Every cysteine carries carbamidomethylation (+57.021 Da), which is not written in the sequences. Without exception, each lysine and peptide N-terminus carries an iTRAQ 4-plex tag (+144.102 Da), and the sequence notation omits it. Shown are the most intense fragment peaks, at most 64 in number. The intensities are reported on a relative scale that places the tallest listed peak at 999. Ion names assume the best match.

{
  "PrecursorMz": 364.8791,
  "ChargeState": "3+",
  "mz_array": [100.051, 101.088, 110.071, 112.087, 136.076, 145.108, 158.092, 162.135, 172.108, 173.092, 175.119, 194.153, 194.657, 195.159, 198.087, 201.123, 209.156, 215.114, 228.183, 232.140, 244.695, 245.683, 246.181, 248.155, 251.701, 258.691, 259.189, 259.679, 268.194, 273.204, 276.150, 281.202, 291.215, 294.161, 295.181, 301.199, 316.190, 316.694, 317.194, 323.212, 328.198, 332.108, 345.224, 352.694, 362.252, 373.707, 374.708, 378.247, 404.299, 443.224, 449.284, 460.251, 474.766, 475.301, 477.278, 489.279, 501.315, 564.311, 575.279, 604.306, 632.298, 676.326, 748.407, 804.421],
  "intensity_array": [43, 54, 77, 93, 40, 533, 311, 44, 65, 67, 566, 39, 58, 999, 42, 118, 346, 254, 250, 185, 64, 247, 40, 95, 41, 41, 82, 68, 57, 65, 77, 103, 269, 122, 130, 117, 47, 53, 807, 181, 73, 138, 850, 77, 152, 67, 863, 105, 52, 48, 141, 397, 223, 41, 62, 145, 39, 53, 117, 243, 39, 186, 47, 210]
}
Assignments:
112.09: imm. R-NH3
145.11: tag ion
158.09: y1-NH3
175.12: y1
209.16: b1++
215.11: y2-NH3
232.14: y2
259.68: b2++
317.19: b3++
328.20: y3-NH3
332.11: int. TDD
345.22: y3
374.71: b4++
443.22: y4-NH3
460.25: y4
575.28: y5
676.33: y6
748.41: b4
Putative peptide: KTDDLGR
Probability correct: 0.50
Other contenders: KTDDIGR, probability 0.50
Neutral mass: 1091.615 Da

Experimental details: The analysed material came from Mus musculus. The sample: material: sperm; itraq mix: Cmtm4 knockout and wild type. The peptides come from proteins digested with trypsin. The instrument in this experiment was Q Exactive.